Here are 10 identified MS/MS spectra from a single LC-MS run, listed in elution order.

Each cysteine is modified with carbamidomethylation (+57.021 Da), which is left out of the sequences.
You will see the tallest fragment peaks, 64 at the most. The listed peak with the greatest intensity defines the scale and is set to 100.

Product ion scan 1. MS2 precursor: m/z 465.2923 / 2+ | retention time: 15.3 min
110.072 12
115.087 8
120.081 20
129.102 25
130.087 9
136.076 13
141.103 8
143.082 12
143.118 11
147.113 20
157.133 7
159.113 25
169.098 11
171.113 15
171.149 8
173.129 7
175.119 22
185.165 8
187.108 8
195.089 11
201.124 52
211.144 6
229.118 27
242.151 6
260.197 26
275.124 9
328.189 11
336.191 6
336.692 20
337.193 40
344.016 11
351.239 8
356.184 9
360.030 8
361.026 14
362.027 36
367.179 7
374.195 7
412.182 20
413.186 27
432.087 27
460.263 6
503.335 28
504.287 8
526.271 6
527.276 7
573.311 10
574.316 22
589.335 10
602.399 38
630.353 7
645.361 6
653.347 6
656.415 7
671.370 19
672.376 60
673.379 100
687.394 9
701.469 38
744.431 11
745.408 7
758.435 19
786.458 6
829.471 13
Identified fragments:
a2+ 201.12
y6+ 701.47
y5+ 602.40
y4+ 503.34
b2+ 229.12
y1+ 175.12
b3+ 328.19
y6++ 351.24
Likeliest peptide: DIVVSIKR - 0.95
Intensity explained: 21%; From protein: Methyl-accepting chemotaxis protein (VC_0098, Q9KVP3); Residues: 525-532

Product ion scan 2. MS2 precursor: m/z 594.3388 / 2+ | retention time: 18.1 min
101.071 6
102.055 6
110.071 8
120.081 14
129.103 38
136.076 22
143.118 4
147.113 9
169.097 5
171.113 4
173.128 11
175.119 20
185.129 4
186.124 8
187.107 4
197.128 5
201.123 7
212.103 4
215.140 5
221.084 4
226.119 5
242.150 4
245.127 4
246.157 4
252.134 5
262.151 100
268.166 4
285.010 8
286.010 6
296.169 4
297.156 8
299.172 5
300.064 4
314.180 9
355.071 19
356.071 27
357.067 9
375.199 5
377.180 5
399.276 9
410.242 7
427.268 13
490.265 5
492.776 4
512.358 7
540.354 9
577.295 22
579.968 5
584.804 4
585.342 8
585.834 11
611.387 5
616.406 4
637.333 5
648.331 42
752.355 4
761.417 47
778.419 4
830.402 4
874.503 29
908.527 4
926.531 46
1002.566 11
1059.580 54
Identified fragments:
y2+ 262.15
y10+ 1059.58
y7+ 761.42
b9+ 926.53
y6+ 648.33
y8+ 874.50
y5+ 577.30
y1+ 175.12
b4+ 427.27
p-NH3++ 585.83
y9+ 1002.57
internal-SL-CO 173.13
b3+ 314.18
b5+ 540.35
a4+ 399.28
b2+ 186.12
p-H2O++ 585.34
b3-NH3+ 297.16
b4-NH3+ 410.24
internal-SL 201.12
a5+ 512.36
imm. Q 101.07
y3+ 377.18
b6+ 611.39
y4+ 490.27
internal-GQL 299.17
b2-NH3+ 169.10
internal-QL 242.15
y2-NH3+ 245.13
internal-LA 185.13
b9-H2O+ 908.53
b3-H2O+ 296.17
y9-H2O++ 492.78
Likeliest peptide: KGQLLASLDSR - 0.99
Intensity explained: 68%; From protein: Periplasmic linker protein, putative (VC_1756, Q9KR86); Residues: 93-103

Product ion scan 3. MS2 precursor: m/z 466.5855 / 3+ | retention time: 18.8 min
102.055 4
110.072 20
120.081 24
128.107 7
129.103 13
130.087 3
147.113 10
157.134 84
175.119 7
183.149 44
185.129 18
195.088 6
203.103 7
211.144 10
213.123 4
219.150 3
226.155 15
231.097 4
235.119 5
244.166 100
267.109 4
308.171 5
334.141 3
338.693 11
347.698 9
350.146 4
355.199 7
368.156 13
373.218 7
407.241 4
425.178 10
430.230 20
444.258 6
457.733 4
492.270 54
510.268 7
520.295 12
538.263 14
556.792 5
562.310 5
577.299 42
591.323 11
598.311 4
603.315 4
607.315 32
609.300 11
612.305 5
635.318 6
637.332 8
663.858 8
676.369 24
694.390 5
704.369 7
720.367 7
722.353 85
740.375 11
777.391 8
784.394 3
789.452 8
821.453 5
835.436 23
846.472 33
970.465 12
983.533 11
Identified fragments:
y2+ 244.17
a2+ 157.13
y9++ 492.27
y5+ 577.30
y8+ 846.47
y11++ 607.32
y6+ 676.37
imm. F 120.08
imm. H 110.07
y4+ 430.23
b2+ 185.13
y2-H2O+ 226.16
internal-TEH 368.16
y1-H2O+ 129.10
b6+ 609.30
y9+ 983.53
y1+ 147.11
internal-TEHG 425.18
y7+ 789.45
y12++ 663.86
y3-H2O+ 355.20
internal-TE-CO 203.10
b7-H2O+ 704.37
internal-HG 195.09
internal-HGI 308.17
y10++ 556.79
b8+ 821.45
internal-TEH-H2O 350.15
internal-HGIV 407.24
internal-EH 267.11
imm. E 102.06
y11-H2O++ 598.31
internal-TE 231.10
internal-FGE 334.14
y1-NH3+ 130.09
Likeliest peptide: ALTEHGIVFGEPK - 0.99
Intensity explained: 64%; From protein: Dihydrolipoyl dehydrogenase (lpd, Q9KPF6); Residues: 68-80

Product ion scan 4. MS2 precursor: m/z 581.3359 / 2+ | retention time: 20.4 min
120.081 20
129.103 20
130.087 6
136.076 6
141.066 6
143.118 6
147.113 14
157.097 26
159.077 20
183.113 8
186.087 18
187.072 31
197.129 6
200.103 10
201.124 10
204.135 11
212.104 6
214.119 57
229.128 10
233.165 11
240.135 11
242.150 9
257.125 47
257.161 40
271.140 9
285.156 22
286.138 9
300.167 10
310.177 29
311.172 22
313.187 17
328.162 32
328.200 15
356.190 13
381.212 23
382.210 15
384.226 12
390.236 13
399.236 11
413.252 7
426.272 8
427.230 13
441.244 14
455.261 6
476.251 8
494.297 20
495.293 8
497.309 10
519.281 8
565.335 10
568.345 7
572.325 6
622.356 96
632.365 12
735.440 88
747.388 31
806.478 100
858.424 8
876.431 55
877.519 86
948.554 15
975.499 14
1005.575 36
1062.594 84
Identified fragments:
y8+ 806.48
y6+ 622.36
y7+ 735.44
y9+ 877.52
y12+ 1062.59
b3+ 214.12
internal-GGAA 257.13
a4+ 257.16
y11+ 1005.58
y2+ 310.18
b2+ 157.10
y3+ 381.21
b4+ 285.16
a2+ 129.10
y4+ 494.30
internal-GGA 186.09
internal-AALG 313.19
y10+ 948.55
a5+ 328.20
y1+ 147.11
b5+ 356.19
b6+ 427.23
a6+ 399.24
y5+ 565.34
internal-GAA 200.10
internal-ALG 242.15
internal-GAAA 271.14
p-H2O++ 572.33
y1-NH3+ 130.09
imm. Y 136.08
Likeliest peptide: VGGAAALGALAYK - 0.99
Intensity explained: 67%; From protein: Inner membrane protein (VC_0873, Q9KTM9); Residues: 65-77

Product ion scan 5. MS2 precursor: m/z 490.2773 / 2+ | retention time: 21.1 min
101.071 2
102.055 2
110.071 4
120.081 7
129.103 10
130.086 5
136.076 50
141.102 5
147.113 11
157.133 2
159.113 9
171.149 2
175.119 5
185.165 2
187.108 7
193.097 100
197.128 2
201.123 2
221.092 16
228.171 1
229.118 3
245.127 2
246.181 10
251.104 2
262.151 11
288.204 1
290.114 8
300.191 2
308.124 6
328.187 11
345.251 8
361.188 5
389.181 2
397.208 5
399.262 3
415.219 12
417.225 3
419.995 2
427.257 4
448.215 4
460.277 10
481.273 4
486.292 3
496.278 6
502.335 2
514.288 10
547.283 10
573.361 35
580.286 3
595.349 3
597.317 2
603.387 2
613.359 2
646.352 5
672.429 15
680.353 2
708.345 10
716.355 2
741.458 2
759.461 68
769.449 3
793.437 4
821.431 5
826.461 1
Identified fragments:
a2+ 193.10
y7+ 759.46
imm. Y 136.08
y5+ 573.36
b2+ 221.09
y6+ 672.43
internal-SVLD 415.22
y1+ 147.11
internal-VLD 328.19
y2+ 246.18
y4+ 460.28
y1-H2O+ 129.10
internal-SV-CO 159.11
b3-H2O+ 290.11
y3+ 345.25
internal-SV 187.11
b3+ 308.12
y1-NH3+ 130.09
internal-VLDV 427.26
p-H2O++ 481.27
internal-LD 229.12
b4-H2O+ 389.18
b7-H2O+ 716.36
y7-H2O+ 741.46
internal-SVL 300.19
internal-LD-CO 201.12
internal-YS 251.10
y2-H2O+ 228.17
Likeliest peptide: GYSVLDVVK - 0.99
Intensity explained: 75%; From protein: UDP-glucose 4-epimerase (VC_A0774, Q9KLH0); Residues: 265-273

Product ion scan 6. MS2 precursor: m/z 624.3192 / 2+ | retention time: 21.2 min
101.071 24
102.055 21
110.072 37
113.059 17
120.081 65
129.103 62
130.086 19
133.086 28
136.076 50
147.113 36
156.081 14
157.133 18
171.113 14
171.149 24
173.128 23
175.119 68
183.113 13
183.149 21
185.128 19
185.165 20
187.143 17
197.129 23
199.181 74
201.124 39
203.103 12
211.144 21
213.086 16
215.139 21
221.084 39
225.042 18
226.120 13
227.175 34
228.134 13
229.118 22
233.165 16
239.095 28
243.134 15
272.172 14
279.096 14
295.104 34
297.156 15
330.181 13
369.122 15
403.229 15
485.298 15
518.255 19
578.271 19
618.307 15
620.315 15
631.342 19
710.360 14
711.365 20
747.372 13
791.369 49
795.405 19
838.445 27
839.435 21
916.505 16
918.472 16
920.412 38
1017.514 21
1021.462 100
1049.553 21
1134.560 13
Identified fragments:
y8+ 1021.46
a2+ 199.18
y1+ 175.12
y6+ 791.37
y7+ 920.41
b2+ 227.18
imm. E 102.06
y5+ 631.34
y4+ 518.26
y3+ 403.23
Likeliest peptide: LLTECLDLDR - 0.99
Intensity explained: 27%; From protein: NodB homology domain-containing protein (VC_0239, Q9KVA7); Residues: 190-199

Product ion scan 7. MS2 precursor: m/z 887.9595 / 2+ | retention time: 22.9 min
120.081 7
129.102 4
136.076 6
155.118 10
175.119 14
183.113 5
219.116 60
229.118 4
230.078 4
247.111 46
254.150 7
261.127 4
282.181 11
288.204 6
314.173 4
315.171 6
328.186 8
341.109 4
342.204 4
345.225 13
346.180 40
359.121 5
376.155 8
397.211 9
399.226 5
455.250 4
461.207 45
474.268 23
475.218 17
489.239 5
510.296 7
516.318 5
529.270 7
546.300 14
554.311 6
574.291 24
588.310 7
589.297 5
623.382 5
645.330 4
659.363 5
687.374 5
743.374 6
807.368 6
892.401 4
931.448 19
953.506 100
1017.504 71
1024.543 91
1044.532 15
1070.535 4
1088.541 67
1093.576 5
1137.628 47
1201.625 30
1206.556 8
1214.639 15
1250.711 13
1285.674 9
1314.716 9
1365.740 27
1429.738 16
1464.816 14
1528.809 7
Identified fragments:
y9-CH4SO+ 953.51
y10-CH4SO+ 1024.54
y9+ 1017.50
y10+ 1088.54
a2+ 219.12
y11-CH4SO+ 1137.63
b2+ 247.11
b4+ 461.21
b3+ 346.18
y11+ 1201.63
y13-CH4SO+ 1365.74
b5+ 574.29
y4+ 474.27
y13+ 1429.74
y1+ 175.12
y14-CH4SO+ 1464.82
a5+ 546.30
y3+ 345.23
y12-CH4SO+ 1250.71
b3-CH4SO+ 282.18
y12+ 1314.72
b4-CH4SO+ 397.21
internal-VDL 328.19
y14+ 1528.81
b5-CH4SO+ 510.30
y2+ 288.20
y7+ 807.37
y7-CH4SO+ 743.37
y5+ 589.30
b2-CH4SO+ 183.11
b6+ 687.37
b6-CH4SO+ 623.38
internal-VVD 314.17
internal-DLI 342.20
y10-H2O+ 1070.54
internal-DL 229.12
Likeliest peptide: M[Oxidation]VVDLIAPIAM[Oxidation]DEGLR - 0.99
Intensity explained: 81%
Probably mixed in: DGGEMAGLLGENDVEIR, 2+, precursor 887.92. Ions: b3+ 230.08, b4+ 359.12, y4+ 516.32, y8+ 931.45, y9+ 1044.53, y11+ 1214.64, y12+ 1285.67

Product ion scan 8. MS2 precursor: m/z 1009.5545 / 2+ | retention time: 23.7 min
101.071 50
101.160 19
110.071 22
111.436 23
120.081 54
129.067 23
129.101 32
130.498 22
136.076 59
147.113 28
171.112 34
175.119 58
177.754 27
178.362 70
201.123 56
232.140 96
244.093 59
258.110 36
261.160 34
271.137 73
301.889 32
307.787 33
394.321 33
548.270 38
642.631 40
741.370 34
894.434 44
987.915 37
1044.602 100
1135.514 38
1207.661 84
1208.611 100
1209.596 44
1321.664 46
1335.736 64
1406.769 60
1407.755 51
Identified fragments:
y10+ 1044.60
y11+ 1207.66
b3+ 271.14
y12+ 1335.74
y13+ 1406.77
imm. Y 136.08
y1+ 175.12
imm. Q 101.07
Likeliest peptide: AAQIDLAQYGITGVTELVR - 0.90
Intensity explained: 31%; From protein: Phosphoenolpyruvate carboxykinase (ATP) (pckA, Q9KNK0); Residues: 9-27

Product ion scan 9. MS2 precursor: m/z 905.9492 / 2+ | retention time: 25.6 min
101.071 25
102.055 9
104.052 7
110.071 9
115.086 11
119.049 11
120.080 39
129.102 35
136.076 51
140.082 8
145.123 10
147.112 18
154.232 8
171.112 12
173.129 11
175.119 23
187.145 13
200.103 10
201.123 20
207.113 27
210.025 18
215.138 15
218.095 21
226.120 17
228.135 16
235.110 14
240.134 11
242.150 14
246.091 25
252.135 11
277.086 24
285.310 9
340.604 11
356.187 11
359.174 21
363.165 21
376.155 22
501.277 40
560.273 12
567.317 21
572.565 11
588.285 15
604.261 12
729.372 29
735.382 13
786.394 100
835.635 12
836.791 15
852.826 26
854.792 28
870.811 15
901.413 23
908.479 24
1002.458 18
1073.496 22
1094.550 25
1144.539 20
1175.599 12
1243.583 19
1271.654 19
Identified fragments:
imm. Y 136.08
y1-H2O+ 129.10
y10+ 1094.55
y9+ 908.48
b2+ 277.09
b3+ 376.16
y5+ 567.32
y1+ 147.11
b5+ 604.26
imm. E 102.06
imm. M 104.05
Likeliest peptide: M[Oxidation]EVDLLWNGGIGTYVK - 0.90
Intensity explained: 21%; From protein: Uncharacterized protein (VC_1492, Q9KRZ1); Residues: 1086-1101
Probably mixed in: NMITGAAQMDGGILVVAATDGPMPQTR, 3+, precursor 905.78. Ions: y1+ 175.12, b2+ 246.09, b3+ 359.17, y4+ 501.28, y6+ 729.37, y7+ 786.39, y8+ 901.41, y9+ 1002.46, y10+ 1073.50, y11+ 1144.54

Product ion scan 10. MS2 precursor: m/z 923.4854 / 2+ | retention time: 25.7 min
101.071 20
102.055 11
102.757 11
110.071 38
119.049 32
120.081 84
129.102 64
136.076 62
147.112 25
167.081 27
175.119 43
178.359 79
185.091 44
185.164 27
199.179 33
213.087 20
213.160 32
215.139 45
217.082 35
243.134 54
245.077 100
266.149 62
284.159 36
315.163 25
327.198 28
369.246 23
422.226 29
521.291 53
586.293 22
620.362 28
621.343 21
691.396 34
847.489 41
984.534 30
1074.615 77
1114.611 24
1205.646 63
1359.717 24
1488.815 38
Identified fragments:
b2+ 245.08
y12+ 1074.62
y1-H2O+ 129.10
y13+ 1205.65
internal-PSV-H2O 266.15
y5+ 521.29
y9+ 847.49
y16+ 1488.82
internal-PSV 284.16
a2+ 217.08
y7+ 691.40
y4+ 422.23
y6+ 620.36
y1+ 147.11
internal-VAVV 369.25
imm. E 102.06
Likeliest peptide: DELPSVMGGLGVAVVSTSK - 0.99
Intensity explained: 46%; From protein: Small ribosomal subunit protein uS8 (rpsH, Q9KNZ8); Residues: 90-108

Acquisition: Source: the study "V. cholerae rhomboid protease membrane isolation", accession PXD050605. Organism: Vibrio cholerae O1 biovar El Tor str. N16961. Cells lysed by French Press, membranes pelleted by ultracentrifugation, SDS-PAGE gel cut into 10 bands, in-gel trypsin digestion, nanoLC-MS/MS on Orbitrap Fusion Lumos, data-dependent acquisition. Recorded for this sample: strain: N16961; material: membrane fraction; fraction: gel band 10. Peptides were produced with trypsin as the protease. Source instrument: Orbitrap Fusion Lumos.